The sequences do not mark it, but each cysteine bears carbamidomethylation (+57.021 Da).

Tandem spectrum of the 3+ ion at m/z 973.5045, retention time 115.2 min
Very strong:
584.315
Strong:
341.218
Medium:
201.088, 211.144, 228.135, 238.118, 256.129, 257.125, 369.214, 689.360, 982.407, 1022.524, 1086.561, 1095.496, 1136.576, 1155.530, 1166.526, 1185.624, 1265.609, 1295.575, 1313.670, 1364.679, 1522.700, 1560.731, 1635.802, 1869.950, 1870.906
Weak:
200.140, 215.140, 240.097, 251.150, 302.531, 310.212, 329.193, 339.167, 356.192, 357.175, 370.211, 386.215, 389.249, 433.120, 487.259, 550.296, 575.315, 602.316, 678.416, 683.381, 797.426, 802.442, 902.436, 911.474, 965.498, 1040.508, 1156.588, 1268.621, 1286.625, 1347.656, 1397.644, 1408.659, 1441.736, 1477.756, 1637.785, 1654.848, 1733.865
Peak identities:
y3: 389.25
y5: 575.32
y6: 689.36
y7: 802.44
y8: 965.50
y9: 1022.52
y10: 1136.58
y11: 1265.61
y12: 1364.68
y13: 1477.76
y15: 1733.87
b8: 902.44
b10: 1086.56
b11: 1185.62
b12: 1313.67
b13: 1441.74
y12-NH3: 1347.66
b11-H2O 2+: 584.32
internal LVQ: 341.22
internal VQQ: 356.19
First choice: LGRPDEYAALVQQIVENGYLNGETIR
Confidence: 99%
Also possible: none in contention
Mods: none
Bond coverage: 14 of 25

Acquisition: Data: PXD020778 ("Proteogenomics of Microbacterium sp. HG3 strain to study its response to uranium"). Organism(s): Microbacterium sp. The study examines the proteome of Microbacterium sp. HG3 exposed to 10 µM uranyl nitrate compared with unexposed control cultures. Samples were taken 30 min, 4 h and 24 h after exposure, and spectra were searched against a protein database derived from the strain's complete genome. enzyme=trypsin. Acquisition instrument: Q Exactive HF.